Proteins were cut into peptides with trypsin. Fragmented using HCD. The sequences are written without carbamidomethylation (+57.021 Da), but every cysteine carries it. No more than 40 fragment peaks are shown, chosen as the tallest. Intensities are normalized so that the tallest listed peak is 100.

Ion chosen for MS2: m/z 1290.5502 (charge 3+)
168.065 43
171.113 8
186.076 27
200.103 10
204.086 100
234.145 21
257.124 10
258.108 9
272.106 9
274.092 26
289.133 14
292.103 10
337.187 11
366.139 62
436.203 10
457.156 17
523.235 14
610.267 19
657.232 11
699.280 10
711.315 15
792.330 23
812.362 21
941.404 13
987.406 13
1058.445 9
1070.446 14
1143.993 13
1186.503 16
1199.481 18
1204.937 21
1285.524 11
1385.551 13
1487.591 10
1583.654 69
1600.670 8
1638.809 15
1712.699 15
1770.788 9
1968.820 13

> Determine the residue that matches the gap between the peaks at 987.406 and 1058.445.
The spacing of 71.039 matches alanine (A), whose residue mass is 71.037.

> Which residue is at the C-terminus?
K, that is, lysine.

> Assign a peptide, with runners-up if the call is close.
CKPDEDLEAQGEDLGLMGAQEPTGEEEETTSSSDSK
Posterior probability: 0.99

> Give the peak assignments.
234.145: y2; 436.203: y4; 523.235: y5; 610.267: y6; 711.315: y7; 812.362: y8; 941.404: y9; 1070.446: y10; 1199.481: y11; 1385.551: y13; 1583.654: y15; 792.330: y15++; 1712.699: y16; 1968.820: y19; 289.133: b2; 987.406: b8; 1058.445: b9; 1186.503: b10; 1487.591: b13; 1600.670: b14; 1770.788: b16; 1143.993: b21++; 272.106: b2-NH3; 171.113: int LG; 200.103: int AQ; 257.124: int AQG; 258.108: int QE; 457.156: int PDED; 699.280: int PDEDLE

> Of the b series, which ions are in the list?
b2, b8, b9, b10, b13, b14, b16 and b21.